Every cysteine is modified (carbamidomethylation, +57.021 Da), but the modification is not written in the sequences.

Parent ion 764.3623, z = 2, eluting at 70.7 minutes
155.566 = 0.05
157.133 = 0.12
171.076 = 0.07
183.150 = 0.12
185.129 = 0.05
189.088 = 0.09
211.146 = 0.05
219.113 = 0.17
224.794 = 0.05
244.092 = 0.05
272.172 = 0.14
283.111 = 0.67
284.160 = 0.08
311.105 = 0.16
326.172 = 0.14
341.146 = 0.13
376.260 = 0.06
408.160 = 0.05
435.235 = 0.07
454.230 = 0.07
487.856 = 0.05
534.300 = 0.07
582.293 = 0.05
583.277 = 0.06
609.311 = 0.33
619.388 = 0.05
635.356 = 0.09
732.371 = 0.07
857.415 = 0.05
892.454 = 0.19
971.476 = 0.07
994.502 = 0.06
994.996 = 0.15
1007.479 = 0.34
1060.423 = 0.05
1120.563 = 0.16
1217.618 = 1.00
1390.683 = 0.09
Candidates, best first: {"M[Oxidation]YPLDQETVYPR": 0.99}
Mods: oxidation on M1; Mass error: +1.6 ppm; Cleavages seen: 8 of 11; Protein: Uncharacterized protein (RvY_14811-1, A0A1D1VWA5); Location: 291-302; Observed mass: 1526.710 Da; Peptide ends: one end was not made by the enzyme; Residues whose order the peaks leave open: M1-Y2, Q6-E7, P11-R12
Ions assigned:
internal PL-CO	183.150
internal PL	211.146
internal DQ	244.092
y2	272.172
a2	283.111
b2	311.105
internal PLD	326.172
b3	408.160
y3	435.235
internal PLDQ	454.230
y4	534.300
y10 2+	609.311
y5	635.356
y7	892.454
y8	1007.479
y9	1120.563
y10	1217.618

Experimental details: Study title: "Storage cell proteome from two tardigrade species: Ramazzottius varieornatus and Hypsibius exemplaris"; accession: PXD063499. The study's record names Ramazzottius varieornatus and Hypsibius exemplaris. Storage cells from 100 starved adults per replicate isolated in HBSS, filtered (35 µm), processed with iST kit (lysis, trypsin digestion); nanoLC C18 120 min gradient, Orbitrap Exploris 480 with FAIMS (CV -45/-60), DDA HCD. Recorded for this sample: material: storage cells; treatment: starved 48 h. Protein cleavage by trypsin. Fragmentation by HCD; spectra measured on Orbitrap Exploris 480.